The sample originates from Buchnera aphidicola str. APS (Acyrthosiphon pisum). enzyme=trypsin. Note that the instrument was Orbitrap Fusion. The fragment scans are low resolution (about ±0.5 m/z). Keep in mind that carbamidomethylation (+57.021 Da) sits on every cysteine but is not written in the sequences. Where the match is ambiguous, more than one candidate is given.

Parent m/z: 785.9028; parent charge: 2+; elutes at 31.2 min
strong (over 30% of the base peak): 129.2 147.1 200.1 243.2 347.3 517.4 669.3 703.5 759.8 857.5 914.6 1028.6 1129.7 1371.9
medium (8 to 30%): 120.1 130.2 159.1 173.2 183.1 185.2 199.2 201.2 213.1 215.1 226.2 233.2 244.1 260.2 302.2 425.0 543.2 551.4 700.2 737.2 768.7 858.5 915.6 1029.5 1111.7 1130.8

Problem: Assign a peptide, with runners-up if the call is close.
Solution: AQNQTNGPGWGISIK [confident, 99%]

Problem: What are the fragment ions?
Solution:
* 129.2 = y1-18
* 147.1 = y1
* 159.1 = W immonium
* 183.1 = b2-17
* 200.1 = b2
* 243.2 = y2-17
* 260.2 = y2
* 347.3 = y3
* 517.4 = y5
* 543.2 = b5
* 703.5 = y6
* 857.5 = y8
* 858.5 = y8 M+1
* 914.6 = y9
* 915.6 = y9 M+1
* 1028.6 = y10
* 1029.5 = y10 M+1
* 1111.7 = y11-18 or b11
* 1129.7 = y11
* 1130.8 = y11 M+1
* 1371.9 = y13